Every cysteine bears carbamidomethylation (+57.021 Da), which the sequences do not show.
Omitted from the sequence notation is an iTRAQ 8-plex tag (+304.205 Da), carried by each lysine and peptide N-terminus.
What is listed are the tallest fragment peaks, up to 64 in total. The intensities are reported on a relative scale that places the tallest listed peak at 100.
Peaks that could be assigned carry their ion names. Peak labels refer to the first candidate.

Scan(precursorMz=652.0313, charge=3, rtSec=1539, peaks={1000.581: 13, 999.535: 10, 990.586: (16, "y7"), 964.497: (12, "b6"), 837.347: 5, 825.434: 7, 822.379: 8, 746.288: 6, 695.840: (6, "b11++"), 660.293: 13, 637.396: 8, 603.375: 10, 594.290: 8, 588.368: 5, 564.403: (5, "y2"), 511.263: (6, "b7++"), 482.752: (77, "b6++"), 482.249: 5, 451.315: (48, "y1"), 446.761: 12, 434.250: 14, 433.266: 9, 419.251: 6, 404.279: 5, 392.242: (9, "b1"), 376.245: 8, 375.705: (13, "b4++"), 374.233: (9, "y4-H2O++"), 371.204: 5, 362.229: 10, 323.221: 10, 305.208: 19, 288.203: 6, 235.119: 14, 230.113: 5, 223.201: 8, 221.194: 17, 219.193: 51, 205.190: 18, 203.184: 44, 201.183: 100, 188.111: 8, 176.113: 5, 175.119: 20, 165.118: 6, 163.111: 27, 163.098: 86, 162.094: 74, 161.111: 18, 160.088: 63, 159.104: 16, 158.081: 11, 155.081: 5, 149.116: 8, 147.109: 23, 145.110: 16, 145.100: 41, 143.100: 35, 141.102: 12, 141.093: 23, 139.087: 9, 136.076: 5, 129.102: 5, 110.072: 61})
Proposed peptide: SSDRVDGPASNLK [99%]
Precursor error: -1.0 ppm; Backbone bonds with an ion: 6 of 12; From protein: Collagen alpha-3(VI) chain (COL6A3, P12111); Position in protein: 952-964; Taxon: Homo sapiens; Precursor neutral mass: 1953.072 Da

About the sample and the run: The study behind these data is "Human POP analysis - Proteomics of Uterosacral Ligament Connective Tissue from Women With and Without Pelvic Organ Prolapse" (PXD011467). Sample: Homo sapiens. Recorded for this sample: material: uterosacral ligament connective tissue. The proteins underwent trypsin digestion. MS instrument: Q Exactive.